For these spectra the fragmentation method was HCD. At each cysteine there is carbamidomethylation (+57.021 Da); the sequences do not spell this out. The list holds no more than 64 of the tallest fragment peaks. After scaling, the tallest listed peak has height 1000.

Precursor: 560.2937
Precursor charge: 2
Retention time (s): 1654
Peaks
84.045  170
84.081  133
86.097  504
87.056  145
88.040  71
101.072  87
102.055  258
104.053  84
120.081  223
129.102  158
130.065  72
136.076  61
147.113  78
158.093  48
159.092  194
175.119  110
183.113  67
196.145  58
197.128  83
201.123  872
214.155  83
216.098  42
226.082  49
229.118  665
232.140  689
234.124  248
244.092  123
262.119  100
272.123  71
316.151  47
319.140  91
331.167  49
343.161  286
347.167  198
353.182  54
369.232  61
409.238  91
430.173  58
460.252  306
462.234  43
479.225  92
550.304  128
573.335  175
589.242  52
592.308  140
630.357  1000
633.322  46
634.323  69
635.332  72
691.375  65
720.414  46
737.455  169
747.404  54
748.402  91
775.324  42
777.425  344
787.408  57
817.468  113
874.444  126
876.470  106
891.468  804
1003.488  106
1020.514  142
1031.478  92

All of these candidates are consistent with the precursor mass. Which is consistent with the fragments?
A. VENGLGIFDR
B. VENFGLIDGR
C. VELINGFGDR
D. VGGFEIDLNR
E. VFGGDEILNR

B, namely VENFGLIDGR.

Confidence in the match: 99%
Identified fragments: [(84.05, "immonium E-H2O"), (86.10, "immonium L/I"), (87.06, "immonium N"), (88.04, "immonium D"), (102.06, "immonium E"), (120.08, "immonium F"), (158.09, "y1-NH3"), (175.12, "y1"), (201.12, "a2"), (216.10, "internal EN-CO"), (226.08, "internal EN-H2O"), (229.12, "b2"), (232.14, "y2"), (234.12, "internal NF-CO"), (244.09, "internal EN"), (262.12, "internal NF"), (319.14, "internal NFG"), (343.16, "b3"), (347.17, "y3"), (460.25, "y4"), (573.34, "y5"), (630.36, "y6"), (777.43, "y7"), (874.44, "y8-NH3"), (891.47, "y8"), (1003.49, "y9-NH3"), (1020.51, "y9")]